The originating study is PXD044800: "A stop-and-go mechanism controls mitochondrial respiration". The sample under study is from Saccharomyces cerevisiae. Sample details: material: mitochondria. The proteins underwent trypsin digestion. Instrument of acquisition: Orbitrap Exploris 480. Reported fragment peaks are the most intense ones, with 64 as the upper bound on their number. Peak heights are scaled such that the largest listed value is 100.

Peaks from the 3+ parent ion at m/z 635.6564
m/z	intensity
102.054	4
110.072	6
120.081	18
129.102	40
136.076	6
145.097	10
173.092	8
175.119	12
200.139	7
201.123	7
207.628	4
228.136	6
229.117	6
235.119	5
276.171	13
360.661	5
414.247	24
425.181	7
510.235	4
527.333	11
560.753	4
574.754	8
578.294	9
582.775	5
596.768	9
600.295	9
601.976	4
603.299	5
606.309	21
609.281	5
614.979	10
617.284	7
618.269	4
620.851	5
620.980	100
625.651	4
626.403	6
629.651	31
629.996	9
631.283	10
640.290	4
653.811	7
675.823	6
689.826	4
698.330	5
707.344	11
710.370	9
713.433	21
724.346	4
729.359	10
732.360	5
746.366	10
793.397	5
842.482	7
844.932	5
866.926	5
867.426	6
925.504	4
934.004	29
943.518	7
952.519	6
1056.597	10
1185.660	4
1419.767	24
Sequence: no peptide assigned